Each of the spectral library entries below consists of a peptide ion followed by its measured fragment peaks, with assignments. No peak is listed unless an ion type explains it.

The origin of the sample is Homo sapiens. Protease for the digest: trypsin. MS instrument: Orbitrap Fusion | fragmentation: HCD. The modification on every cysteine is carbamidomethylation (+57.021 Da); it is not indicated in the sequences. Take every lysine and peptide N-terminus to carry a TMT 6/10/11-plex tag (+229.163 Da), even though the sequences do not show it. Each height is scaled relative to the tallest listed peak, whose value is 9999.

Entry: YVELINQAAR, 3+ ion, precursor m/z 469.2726
- 102.055,378 "immonium E"
- 158.092,306 "y1-NH3"
- 175.119,1083 "y1"
- 229.129,275 "y2-NH3"
- 230.170,509 "whole tag"
- 243.109,654 "internal NQ"
- 246.156,724 "y2"
- 300.166,223 "y3-NH3"
- 314.146,362 "internal NQA"
- 317.193,1251 "y3"
- 365.239,330 "a1"
- 393.233,1362 "b1"
- 427.241,182 "y4-H2O"
- 428.225,425 "y4-NH3"
- 445.252,1455 "y4"
- 464.307,351 "a2"
- 492.302,2165 "b2"
- 542.269,1551 "y5-NH3"
- 559.295,6396 "y5"
- 593.350,875 "a3"
- 621.345,9999 "b3"
- 655.353,550 "y6-NH3"
- 672.380,1341 "y6"
- 706.435,831 "a4"
- 716.419,352 "b4-H2O"
- 734.429,5834 "b4"
- 785.464,237 "y7"
- 847.514,495 "b5"
Posterior probability: 0.99

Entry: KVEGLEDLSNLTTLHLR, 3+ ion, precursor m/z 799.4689
- 110.071,939 "immonium H"
- 175.119,1280 "y1"
- 230.170,1297 "whole tag"
- 408.273,2170 "b3++"
- 425.262,829 "y3"
- 436.784,1171 "b4++"
- 493.326,1162 "b5++"
- 557.848,2052 "b6++"
- 615.361,9999 "b7++"
- 639.394,1263 "y5"
- 671.903,2735 "b8++"
- 706.415,845 "b9-H2O++"
- 715.418,1857 "b9++"
- 740.442,3173 "y6"
- 763.436,1113 "b10-H2O++"
- 772.441,2285 "b10++"
- 793.465,1978 "parent-H2O+++"
- 793.797,5711 "parent-NH3+++"
- 828.983,1497 "b11++"
- 853.527,1378 "y7"
- 967.569,1796 "y8"
- 1054.601,3848 "y9"
- 1167.684,2549 "y10"
- 1229.714,829 "b7"
- 1282.716,1131 "y11"
- 1411.756,930 "y12"
- 1581.856,823 "y14"
Posterior probability: 0.99